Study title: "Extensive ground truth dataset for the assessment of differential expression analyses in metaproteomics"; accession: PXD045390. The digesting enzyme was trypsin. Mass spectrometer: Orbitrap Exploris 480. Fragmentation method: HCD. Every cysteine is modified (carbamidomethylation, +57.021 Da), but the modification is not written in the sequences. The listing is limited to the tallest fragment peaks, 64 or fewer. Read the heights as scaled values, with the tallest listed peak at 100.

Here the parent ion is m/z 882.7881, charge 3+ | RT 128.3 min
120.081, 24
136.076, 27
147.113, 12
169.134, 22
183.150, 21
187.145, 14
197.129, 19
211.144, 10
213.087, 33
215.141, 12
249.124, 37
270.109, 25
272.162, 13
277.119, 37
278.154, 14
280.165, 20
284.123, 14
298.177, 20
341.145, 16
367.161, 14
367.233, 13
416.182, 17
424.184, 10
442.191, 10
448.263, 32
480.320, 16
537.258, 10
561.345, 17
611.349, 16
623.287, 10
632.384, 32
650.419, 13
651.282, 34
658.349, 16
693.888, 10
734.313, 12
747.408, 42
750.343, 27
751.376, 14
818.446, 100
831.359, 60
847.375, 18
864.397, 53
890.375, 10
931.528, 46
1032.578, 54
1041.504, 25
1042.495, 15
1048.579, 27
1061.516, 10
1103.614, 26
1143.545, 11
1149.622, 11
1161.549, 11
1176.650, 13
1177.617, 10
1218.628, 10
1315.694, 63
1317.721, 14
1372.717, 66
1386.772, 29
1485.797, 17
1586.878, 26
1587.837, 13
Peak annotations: 147.113 is y1 +K, 278.154 is y2 +M, 448.263 is y4 +GL, 561.345 is y5 +L, 632.384 is y6 +A, 747.408 is y7 +D, 818.446 is y8 +A, 931.528 is y9 +L, 1032.578 is y10 +T, 1103.614 is y11 +A, 1315.694 is y13 +PD, 658.349 is y13 2+, 1372.717 is y14 +G, 1485.797 is y15 +I, 277.119 is b2 +FE, 651.282 is b6, 750.343 is b7 +V, 864.397 is b8 +N, 847.375 is b8-NH3, 1042.495 is b10-H2O, 1143.545 is b11-H2O, 249.124 is a2, 623.287 is a6, 169.134 is int PV-CO, 187.145 is int TI-CO, 197.129 is int PV, 213.087 is int PD, 215.141 is int TI, 270.109 is int GPD, 272.162 is int TIG, 280.165 is int PVT-H2O, 284.123 is int PDA, 298.177 is int PVT, 341.145 is int GPDA, 120.081 is immonium F
Rank 1: FESGMVVNPVTIGPDATLADALGLMK
Confidence: 0.99
Mods: none
Elemental formula: C117H192N28O37S2
Theoretical neutral mass: 2645.3445 Da
Share of listed intensity explained: 68%
Bonds covered: 17 of 25
Neutral mass: 2645.342 Da
Order taken from the database: F1-E2, S3-V6, P9-T11, P14-D15, G23-L24
Probable co-eluting peptide: LAAQNIPNIDVLPIQGINVYDIVR, 3+, precursor 883.50. Ions: 611.349 is b6, 1048.579 is y9, 1149.622 is b11, 1386.772 is y12